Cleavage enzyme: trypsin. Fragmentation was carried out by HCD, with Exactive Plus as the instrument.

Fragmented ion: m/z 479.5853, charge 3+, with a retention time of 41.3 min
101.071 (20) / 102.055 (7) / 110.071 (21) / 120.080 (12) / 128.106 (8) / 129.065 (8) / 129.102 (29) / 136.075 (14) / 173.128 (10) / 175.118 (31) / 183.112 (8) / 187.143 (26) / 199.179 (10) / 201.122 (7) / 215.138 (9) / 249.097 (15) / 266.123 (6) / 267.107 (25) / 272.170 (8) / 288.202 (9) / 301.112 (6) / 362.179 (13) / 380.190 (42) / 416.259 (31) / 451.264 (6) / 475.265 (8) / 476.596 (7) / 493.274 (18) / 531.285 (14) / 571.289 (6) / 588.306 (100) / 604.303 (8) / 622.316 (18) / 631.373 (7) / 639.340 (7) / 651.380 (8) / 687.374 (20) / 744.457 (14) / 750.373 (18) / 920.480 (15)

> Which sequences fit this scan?
  EHLIEQVGDQLR (confidence 90%)

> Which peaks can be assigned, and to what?
imm Q 101.071 | a_1 102.055 | imm H 110.071 | y_1 175.118 | b_2-H2O 249.097 | b_2 267.107 | y_2 288.202 | int GDQ 301.112 | b_3-H2O 362.179 | b_3 380.190 | y_3 416.259 | b_4-H2O 475.265 | b_4 493.274 | y_4 531.285 | y_5 588.306 | b_5-H2O 604.303 | b_5 622.316 | y_6 687.374 | b_6 750.373

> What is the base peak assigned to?
m/z 588.306 = y_5; the last 5 residues (GDQLR), charge 1+.

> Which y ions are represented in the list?
y1, y2, y3, y4, y5 and y6.

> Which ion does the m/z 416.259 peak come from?
The signal at m/z 416.259 corresponds to y_3, namely the last 3 residues (QLR), charge 1+.

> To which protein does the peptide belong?
Ketol-acid reductoisomerase (NADP(+)) (ilvC, Q2RIS6), residues 311 to 322; the same sequence is also encoded elsewhere (other genes: 2).